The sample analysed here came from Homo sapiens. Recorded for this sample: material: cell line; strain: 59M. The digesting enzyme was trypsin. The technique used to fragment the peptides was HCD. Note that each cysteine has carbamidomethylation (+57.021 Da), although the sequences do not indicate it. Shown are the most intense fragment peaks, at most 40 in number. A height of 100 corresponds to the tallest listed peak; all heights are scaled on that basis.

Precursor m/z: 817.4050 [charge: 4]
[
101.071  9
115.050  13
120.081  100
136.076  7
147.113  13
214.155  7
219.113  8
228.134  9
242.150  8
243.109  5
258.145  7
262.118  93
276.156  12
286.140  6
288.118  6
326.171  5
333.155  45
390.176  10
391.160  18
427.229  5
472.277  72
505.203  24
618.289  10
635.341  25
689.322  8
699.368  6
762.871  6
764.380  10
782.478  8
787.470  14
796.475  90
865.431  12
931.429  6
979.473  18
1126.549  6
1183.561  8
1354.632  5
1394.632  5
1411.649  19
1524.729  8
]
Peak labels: y1 +K = 147.113, y2 +E = 276.156, y4 +PV = 472.277, y5 +Y = 635.341, y6 +E = 764.380, y7 +T = 865.431, y8 +N = 979.473, y9 +F = 1126.549, y10 +G = 1183.561, y12 +GN = 1354.632, y13 +G = 1411.649, y14 +L = 1524.729, y14++ = 762.871, b1 +(+43.01)-A = 115.050, b2 +F = 262.118, b3 +A = 333.155, b4 +G = 390.176, b5 +D = 505.203, b6 +I = 618.289, b7 +A = 689.322, b9 +NQ = 931.429, y2-H2O = 258.145, y13-NH3 = 1394.632, internal QL-CO = 214.155, internal FA = 219.113, internal VQ = 228.134, internal QL = 242.150, internal NQ = 243.109, internal GDI = 286.140, internal ATD = 288.118, internal PVE = 326.171, internal FAGD = 391.160, internal IANQ = 427.229, immonium Q = 101.071, immonium F = 120.081, immonium Y = 136.076
Interpretation: (+43.01)-AFAGDIANQLATDAVQILGGNGFNTEYPVEK, 99%
Modifications: carbamylation on the N-terminus
Precursor error: +0.5 ppm
Matched intensity: 84%
Species: Homo sapiens
Observed mass: 3265.591 Da
Order not shown by the fragments: N8-Q9, L10-I17, G20-N21, P28-V29